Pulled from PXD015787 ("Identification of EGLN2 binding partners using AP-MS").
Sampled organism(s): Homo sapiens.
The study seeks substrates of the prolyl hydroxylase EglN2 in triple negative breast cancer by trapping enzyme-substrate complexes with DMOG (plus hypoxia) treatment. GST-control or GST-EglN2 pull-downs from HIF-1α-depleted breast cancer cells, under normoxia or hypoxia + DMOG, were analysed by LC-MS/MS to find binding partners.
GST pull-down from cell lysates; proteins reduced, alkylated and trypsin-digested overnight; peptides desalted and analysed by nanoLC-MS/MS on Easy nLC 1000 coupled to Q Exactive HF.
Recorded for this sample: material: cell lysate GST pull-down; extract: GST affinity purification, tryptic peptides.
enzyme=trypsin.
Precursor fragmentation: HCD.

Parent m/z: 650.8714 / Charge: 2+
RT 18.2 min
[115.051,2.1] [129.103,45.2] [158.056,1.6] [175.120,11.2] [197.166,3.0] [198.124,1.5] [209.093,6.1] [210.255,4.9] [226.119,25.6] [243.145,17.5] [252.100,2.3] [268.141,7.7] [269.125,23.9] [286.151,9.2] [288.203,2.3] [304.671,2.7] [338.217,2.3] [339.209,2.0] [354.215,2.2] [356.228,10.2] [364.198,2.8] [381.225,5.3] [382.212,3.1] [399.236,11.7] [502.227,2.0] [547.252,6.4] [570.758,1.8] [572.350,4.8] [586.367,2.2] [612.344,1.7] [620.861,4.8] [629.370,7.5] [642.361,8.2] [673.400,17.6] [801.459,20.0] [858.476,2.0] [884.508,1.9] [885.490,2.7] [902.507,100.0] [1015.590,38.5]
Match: (+43.01)-NKITQSNAILR
Reliability: good, 85%
PTMs: carbamylation on the N-terminus
Precursor mass error: +1.8 ppm
Intensity explained: 63%
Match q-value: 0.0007
Neutral mass: 1299.728 Da
Marked peaks:
m/z 158.056: b1
m/z 175.120: y1
m/z 268.141: b2-H2O
m/z 269.125: b2-NH3
m/z 286.151: b2
m/z 288.203: y2
m/z 381.225: b3-H2O
m/z 382.212: b3-NH3
m/z 399.236: b3
m/z 572.350: y10^2+
m/z 586.367: y5
m/z 642.361: p-NH3^2+
m/z 673.400: y6
m/z 801.459: y7
m/z 884.508: y8-H2O
m/z 885.490: y8-NH3
m/z 902.507: y8
m/z 1015.590: y9